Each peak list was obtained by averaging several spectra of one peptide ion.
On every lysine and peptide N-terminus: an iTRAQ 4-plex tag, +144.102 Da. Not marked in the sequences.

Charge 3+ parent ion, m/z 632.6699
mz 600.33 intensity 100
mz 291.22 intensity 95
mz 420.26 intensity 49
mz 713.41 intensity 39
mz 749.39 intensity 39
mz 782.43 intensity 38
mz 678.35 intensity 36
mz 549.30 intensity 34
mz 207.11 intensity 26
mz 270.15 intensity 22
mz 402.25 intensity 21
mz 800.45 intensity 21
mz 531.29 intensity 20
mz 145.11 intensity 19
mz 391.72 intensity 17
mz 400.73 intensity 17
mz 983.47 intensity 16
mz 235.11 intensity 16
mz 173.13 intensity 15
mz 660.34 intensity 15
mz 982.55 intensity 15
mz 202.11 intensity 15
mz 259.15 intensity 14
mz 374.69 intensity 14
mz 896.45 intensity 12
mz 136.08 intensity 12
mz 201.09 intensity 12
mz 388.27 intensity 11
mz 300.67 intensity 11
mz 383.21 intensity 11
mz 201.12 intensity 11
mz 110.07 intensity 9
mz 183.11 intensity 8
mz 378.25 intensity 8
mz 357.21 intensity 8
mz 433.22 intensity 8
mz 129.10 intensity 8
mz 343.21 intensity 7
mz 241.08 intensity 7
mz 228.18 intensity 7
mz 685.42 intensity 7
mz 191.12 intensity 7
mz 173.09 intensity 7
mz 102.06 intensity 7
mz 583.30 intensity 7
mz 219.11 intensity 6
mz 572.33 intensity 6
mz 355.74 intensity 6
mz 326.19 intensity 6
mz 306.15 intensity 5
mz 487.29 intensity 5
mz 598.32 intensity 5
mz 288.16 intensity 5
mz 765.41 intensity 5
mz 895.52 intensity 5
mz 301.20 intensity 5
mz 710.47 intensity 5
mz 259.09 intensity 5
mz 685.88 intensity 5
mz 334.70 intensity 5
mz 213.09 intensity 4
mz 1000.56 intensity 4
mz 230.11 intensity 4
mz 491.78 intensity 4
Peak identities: 291.22 y_1, 420.26 y_2, 549.30 y_3, 678.35 y_4, 749.39 y_5, 896.45 y_6, 259.15 b_1, 600.33 b_4, 713.41 b_5, 800.45 b_6, 1000.56 b_8, 402.25 y_2-18, 531.29 y_3-18, 660.34 y_4-18, 583.30 b_4-17, 782.43 b_6-18, 895.52 b_7-18, 982.55 b_8-18, 572.33 a_4, 685.42 a_5, 173.09 AE-28 internal, 173.13 IS-28 internal, 183.11 IS-18 internal, 191.12 FA-28 internal, 201.09 AE internal, 201.12 IS internal, 207.11 SF-28 internal, 219.11 FA internal, 235.11 SF internal, 241.08 EE-18 internal, 259.09 EE internal, 270.15 SIS-18 internal, 288.16 SIS internal, 306.15 SFA internal, 102.06 imm E, 145.11 whole tag
Interpretation: NLNNISISFAEEEK - 99%
Modifications: only the fixed ones
Elemental formula: C77[13C]6H134N20[15N]2O28
Calculated monoisotopic mass: 1894.9880 Da
Intensity explained: 76%
Residues the ladder does not order: L2-N4, I7-S8

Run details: This one is from Plasmodium falciparum. Fragmentation technique: HCD.